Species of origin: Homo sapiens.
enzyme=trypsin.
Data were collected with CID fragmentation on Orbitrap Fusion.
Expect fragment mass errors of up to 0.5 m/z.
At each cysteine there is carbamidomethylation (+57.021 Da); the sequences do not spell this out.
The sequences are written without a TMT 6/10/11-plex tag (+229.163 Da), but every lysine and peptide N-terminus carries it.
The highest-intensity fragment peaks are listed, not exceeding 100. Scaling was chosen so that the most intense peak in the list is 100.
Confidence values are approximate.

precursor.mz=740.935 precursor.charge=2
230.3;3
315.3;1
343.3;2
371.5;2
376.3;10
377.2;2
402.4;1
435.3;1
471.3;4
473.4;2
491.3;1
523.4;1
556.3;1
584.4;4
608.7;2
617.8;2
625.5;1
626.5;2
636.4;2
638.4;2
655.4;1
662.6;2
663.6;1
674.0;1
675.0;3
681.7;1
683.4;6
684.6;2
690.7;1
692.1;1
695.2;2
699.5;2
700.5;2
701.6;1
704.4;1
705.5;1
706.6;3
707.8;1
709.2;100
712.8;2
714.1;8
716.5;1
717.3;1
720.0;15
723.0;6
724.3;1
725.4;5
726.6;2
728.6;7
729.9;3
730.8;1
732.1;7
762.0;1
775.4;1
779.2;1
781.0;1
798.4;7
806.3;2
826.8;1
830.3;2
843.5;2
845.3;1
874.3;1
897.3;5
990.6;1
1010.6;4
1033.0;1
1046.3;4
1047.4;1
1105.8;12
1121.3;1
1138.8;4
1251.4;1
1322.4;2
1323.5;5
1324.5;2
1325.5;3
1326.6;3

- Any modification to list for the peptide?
  Modifications to report: none.

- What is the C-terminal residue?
  Residue: lysine (K).

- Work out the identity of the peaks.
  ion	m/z
y1+ +K	376.3
y3+ +FD	638.4
y4+ +C	798.4
y6+ +LV	1010.6
y7+ +Q	1138.8
b2+ +LQ	471.3
b3+ +L	584.4
b4+ +V	683.4
b5+ +C	843.5
b7+ +FD	1105.8
y2-H2O+	473.4
precursor-H2O++	732.1
y1+ M+1	377.2
b4+ M+1	684.6

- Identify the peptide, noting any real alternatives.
  LQLVCFDK
Posterior probability: 99%

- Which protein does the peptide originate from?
  Polyamine-transporting ATPase 13A2 (ATP13A2, Q9NQ11), residues 507 to 514.